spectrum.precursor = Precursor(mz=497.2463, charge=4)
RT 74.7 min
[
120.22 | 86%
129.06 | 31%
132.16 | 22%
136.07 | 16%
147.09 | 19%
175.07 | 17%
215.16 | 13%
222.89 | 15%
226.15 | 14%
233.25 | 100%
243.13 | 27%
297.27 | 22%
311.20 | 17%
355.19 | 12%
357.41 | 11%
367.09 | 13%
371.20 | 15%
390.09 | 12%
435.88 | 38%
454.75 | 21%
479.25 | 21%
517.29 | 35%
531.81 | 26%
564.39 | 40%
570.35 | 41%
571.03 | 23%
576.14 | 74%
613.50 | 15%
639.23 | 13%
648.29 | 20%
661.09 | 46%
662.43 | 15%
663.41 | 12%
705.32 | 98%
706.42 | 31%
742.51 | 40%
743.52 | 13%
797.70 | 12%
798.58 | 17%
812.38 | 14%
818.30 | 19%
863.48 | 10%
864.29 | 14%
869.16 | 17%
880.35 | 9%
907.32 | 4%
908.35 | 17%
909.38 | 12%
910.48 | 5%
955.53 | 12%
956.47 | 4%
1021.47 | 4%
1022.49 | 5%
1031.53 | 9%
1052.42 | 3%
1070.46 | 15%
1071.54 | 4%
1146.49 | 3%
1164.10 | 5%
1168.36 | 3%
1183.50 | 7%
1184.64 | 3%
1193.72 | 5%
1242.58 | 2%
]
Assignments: 120.22 = Imm-F; 136.07 = Imm-Y; 175.07 = y1; 233.25 = a2; 243.13 = b2-18; 517.29 = y4; 576.14 = y14(3+); 648.29 = y5; 661.09 = y11(2+); 705.32 = y6; 706.42 = y6 isotope; 742.51 = y12(2+); 818.30 = y7; 863.48 = y14(2+); 955.53 = y8; 956.47 = y8 isotope; 1031.53 = b8; 1052.42 = y9-18; 1070.46 = y9; 1071.54 = y9 isotope; 1183.50 = y10; 1184.64 = y10 isotope
Ranked matches:
1. FINQYHIDHLGMDINR | confident, 99%
Mods: none | Chemical formula: C88H132N26O25S | Precursor error: -0.8 ppm | Source protein: Apolipoprotein B-100 (apoba, A0A8N7T7N7) | Measured neutral mass: 1984.956 Da

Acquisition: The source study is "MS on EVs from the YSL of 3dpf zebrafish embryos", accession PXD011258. Biological source: Danio rerio. The sample: material: extracellular vesicles. Protease: trypsin. The instrument in this experiment was LTQ Orbitrap; ions were fragmented by HCD. Fragment tolerance: 0.5 m/z.